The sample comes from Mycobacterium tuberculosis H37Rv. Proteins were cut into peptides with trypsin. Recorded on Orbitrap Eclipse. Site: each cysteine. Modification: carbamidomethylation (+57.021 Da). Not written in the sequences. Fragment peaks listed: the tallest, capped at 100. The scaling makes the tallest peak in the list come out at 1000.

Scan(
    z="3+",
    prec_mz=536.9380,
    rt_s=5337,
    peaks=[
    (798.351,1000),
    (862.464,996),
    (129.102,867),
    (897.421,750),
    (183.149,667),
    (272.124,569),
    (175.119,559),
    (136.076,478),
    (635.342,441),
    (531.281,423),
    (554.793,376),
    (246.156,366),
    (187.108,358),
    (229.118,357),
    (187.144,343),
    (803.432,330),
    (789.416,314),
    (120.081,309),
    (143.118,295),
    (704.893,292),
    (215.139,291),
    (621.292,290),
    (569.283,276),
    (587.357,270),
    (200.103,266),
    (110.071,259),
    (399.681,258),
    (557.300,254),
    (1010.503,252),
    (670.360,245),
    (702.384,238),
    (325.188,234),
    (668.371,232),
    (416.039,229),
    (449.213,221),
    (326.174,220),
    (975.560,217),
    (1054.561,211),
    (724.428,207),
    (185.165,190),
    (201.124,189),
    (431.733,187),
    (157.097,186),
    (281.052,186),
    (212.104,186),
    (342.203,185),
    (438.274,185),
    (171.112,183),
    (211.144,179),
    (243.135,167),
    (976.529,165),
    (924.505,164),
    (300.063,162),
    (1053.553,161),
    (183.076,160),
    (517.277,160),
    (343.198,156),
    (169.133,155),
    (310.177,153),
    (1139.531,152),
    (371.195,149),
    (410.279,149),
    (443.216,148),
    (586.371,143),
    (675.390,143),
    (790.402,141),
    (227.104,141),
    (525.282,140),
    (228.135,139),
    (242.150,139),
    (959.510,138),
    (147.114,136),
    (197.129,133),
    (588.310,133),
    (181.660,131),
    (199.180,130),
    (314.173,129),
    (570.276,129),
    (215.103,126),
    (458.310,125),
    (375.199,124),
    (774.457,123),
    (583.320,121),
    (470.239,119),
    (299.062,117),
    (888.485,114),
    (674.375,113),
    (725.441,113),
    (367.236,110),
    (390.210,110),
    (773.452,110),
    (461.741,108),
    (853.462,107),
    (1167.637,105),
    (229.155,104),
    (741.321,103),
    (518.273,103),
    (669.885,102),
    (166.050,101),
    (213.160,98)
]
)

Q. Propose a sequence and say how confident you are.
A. GVDVVEIVGGDAHDAR
Probability: 99%
Other contenders: none

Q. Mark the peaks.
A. y1 (175.12) | y2 (246.16) | y5 (569.28) | y7 (741.32) | y8 (798.35) | y8++ (399.68) | y9 (897.42) | y9++ (449.21) | y10 (1010.50) | y11 (1139.53) | y11++ (570.28) | b2 (157.10) | b3 (272.12) | b4 (371.20) | a2 (129.10) | a4 (343.20) | int VDV (314.17) | int VEI (342.20) | int DVVE (443.22) | Imm-H (110.07)

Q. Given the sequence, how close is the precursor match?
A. +1.1 ppm, based on a calculated m/z of 536.9374.

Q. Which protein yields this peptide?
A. Diacylglycerol kinase (dagK, P9WP29), residues 42 to 57.

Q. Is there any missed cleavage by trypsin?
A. Missed cleavages: none.

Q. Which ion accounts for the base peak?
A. mz=798.351; ion=y8; description=the last 8 residues (GGDAHDAR), charge 1+